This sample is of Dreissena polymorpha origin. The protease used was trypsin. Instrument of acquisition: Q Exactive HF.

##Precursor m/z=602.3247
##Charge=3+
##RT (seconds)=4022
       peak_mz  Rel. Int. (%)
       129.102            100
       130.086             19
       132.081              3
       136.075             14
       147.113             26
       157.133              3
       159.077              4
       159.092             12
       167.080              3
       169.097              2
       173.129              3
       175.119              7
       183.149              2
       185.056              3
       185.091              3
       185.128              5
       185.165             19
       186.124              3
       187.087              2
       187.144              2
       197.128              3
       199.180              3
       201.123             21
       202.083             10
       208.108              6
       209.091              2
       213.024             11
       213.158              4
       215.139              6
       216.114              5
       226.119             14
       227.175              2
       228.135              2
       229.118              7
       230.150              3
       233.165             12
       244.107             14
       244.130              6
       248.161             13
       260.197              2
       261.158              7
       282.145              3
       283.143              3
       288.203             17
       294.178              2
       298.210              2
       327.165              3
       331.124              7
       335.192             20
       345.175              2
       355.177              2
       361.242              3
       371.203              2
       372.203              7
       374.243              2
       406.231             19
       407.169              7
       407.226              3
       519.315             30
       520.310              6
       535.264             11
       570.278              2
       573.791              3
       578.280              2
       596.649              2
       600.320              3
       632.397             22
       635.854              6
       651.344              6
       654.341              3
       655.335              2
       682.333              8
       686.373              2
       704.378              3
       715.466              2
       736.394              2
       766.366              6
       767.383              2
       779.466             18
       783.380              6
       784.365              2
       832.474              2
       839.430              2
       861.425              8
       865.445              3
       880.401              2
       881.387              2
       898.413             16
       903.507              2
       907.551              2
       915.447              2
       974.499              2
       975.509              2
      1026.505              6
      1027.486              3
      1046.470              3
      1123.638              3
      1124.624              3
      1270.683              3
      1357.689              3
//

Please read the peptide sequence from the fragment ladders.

From precursor m/z 602.3247 and charge 3+, the neutral mass comes to 1803.952 Da.

Start at 19.018 (water plus a proton) and follow the y series from the C-terminus:
y1 147.113: +128.095 = K
y2 248.161: +101.048 = T
y3 335.192: +87.031 = S
y4 406.231: +71.039 = A
y5 519.315: +113.084 = L/I
y6 632.397: +113.082 = L/I
y7 779.466: +147.069 = F
y8 907.551: +128.085 = K
y10 1123.638: +216.087 = perhaps D + T, or E + S (order unknown)
The last y ion falls 681.32 short of MH+, which corresponds to an unresolved gap

b ions, from the N-terminus, starting at a proton (1.007):
b2 186.124: +185.117 = perhaps G + K (order unknown)
b3 372.203: +186.079 = W
b4 535.264: +163.061 = Y
b5 682.333: +147.069 = F
b6 783.380: +101.047 = T
b7 898.413: +115.033 = D
b8 1026.505: +128.092 = K

Together the steps give [gap 185.117]WYFTDKFLLASTK, with each open stretch written as its mass. L stands for leucine or isoleucine, which have the same mass.

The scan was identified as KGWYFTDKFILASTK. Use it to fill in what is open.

185.117 Da is KG, whose residues add up to 185.116.
Total: 1803.956 Da calculated, 1803.952 Da from the precursor.

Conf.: 99%
Ion assignments:
129.102	y1-H2O
130.086	y1-NH3
136.075	Y immonium
147.113	y1
157.133	internal LA-CO
159.077	internal AS
159.092	y3-H2O 2+
169.097	b2-NH3
185.128	internal LA
186.124	b2
199.180	internal IL-CO
216.114	internal GW-CO
227.175	internal IL
230.150	y2-H2O
233.165	internal FI-CO
244.107	internal GW
244.130	internal DK
248.161	y2
261.158	internal FI
298.210	internal ILA
327.165	internal TDK-H2O
335.192	y3
345.175	internal TDK
355.177	b3-NH3
372.203	b3
374.243	internal FIL
406.231	y4
407.169	internal GWY
519.315	y5
535.264	b4
578.280	b9-H2O 2+
596.649	prec-NH3 3+
632.397	y6
635.854	y11 2+
654.341	a5
682.333	b5
779.466	y7
783.380	b6
880.401	b7-H2O
881.387	b7-NH3
898.413	b7
907.551	y8
1026.505	b8
1123.638	y10